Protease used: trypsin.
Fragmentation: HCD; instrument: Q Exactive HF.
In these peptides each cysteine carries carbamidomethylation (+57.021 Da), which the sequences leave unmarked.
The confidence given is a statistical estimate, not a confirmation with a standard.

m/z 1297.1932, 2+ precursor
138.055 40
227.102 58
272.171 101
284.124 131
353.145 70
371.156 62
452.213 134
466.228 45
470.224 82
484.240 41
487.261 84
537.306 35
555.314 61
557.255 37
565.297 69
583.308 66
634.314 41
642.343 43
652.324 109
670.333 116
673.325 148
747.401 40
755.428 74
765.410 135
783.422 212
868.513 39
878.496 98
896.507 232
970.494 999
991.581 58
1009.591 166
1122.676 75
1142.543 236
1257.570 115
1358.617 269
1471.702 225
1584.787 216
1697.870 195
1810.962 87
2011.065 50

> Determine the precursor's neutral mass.
In daltons, 2592.372, from (m/z − 1.00728) × 2.

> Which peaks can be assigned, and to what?
- 272.171: y2
- 487.261: y4
- 673.325: y6
- 970.494: y9
- 1142.543: y11
- 1257.570: y12
- 1358.617: y13
- 1471.702: y14
- 1584.787: y15
- 1697.870: y16
- 1810.962: y17
- 2011.065: y19
- 484.240: b5
- 583.308: b6
- 783.422: b8
- 896.507: b9
- 1009.591: b10
- 1122.676: b11
- 466.228: b5-H2O
- 565.297: b6-H2O
- 652.324: b7-H2O
- 765.410: b8-H2O
- 878.496: b9-H2O
- 991.581: b10-H2O
- 555.314: a6
- 755.428: a8
- 868.513: a9
- 227.102: int. PE
- 284.124: int. PEG
- 371.156: int. PEGS
- 470.224: int. PEGSV
- 557.255: int. PEGSVS

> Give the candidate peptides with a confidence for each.
#1 LPEGSVSLIILLTDGDPTVGETNPR [99%]

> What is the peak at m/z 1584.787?
m/z 1584.787 represents y15, namely the last 15 residues (LLTDGDPTVGETNPR), charge 1+.

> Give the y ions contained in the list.
y2, y4, y6, y9, y11, y12, y13, y14, y15, y16, y17 and y19.

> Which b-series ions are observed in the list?
b5, b6, b8, b9, b10 and b11.